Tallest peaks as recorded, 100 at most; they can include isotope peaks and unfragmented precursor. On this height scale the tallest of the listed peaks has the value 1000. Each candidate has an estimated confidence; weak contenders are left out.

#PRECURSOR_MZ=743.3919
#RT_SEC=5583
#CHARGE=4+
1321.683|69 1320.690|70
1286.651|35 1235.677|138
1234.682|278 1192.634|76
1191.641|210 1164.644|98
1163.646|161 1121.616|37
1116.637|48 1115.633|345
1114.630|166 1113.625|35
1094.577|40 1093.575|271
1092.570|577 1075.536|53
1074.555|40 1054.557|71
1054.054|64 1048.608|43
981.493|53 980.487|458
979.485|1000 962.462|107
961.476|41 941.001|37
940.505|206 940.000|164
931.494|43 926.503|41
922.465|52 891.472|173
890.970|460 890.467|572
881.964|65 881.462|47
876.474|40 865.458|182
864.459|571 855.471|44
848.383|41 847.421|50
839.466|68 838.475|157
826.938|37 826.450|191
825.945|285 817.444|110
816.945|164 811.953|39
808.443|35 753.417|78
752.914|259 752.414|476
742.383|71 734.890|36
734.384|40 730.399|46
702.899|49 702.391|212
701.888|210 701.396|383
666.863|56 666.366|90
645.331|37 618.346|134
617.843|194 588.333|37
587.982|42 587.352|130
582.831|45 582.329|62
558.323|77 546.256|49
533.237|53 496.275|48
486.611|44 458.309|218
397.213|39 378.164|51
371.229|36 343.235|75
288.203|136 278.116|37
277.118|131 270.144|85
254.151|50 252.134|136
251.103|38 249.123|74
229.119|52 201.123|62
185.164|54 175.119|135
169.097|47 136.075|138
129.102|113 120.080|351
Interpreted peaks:
y1 +R 175.119
y2 +L 288.203
y4 +GI 458.309
y5 +E 587.352
y6 +N 701.396
y7 +Y 864.459
y8 +D 979.485
y9 +L 1092.570
y10 +V 1191.641
y11 +E 1320.690
y12++ +F 734.384
b3 +IKE 371.229
b7 838.475
b9 +PL 1048.608
b10 +D 1163.646
b10++ 582.329
b11 +A 1234.682
b11++ 617.843
b12++ +P 666.366
b13++ +A 701.888
b14++ +T 752.414
b15++ +F 825.945
b16++ +E 890.467
b17++ +V 940.000
b19++ +LD 1054.054
y7-NH3 847.421
y8-H2O 961.476
y8-NH3 962.462
y9-H2O 1074.555
y9-NH3 1075.536
b15-H2O++ 816.945
b16-H2O++ 881.462
b16-NH3++ 881.964
b17-NH3++ 931.494
a3 343.235
int. AP 169.097
int. EV-CO 201.123
int. EV 229.119
int. TF 249.123
int. PAT-H2O 252.134
int. PAT 270.144
int. FE 277.118
int. TFE 378.164
int. PATFE 546.256
F immonium 120.080
Y immonium 136.075
b10++ M+1 582.831
b11++ M+1 618.346
b12++ M+1 666.863
b13++ M+1 702.391
b13++ M+2 702.899
y12++ M+1 734.890
b14++ M+1 752.914
b14++ M+2 753.417
b15-H2O++ M+1 817.444
b15++ M+1 826.450
y7 M+1 865.458
b16++ M+1 890.970
b16++ M+2 891.472
b17++ M+1 940.505
b17++ M+2 941.001
y8 M+1 980.487
y8 M+2 981.493
b19++ M+1 1054.557
y9 M+1 1093.575
y9 M+2 1094.577
b10 M+1 1164.644
y10 M+1 1192.634
b11 M+1 1235.677
y11 M+1 1321.683
First choice: IKEVRPDPLDAPATFEVLDYNEGILR - confident
Theoretical neutral mass: 2969.5498 Da
Precursor mass error: -3.8 ppm
Protein match: Rhoptry neck protein RON3 (RON3, S8EX30)
Protein positions: 814-839
Organism: Toxoplasma gondii
Observed mass: 2969.538 Da
Residues whose order the peaks leave open: I1-E3, V4-D7, P8-L9, G23-I24

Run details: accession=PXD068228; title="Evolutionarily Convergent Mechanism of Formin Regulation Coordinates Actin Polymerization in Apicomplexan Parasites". The sample was sourced from Toxoplasma gondii ME49. Recorded for this sample: strain: ME49; extract: in-gel tryptic digest. The protease used was trypsin. Acquisition instrument: Orbitrap Eclipse.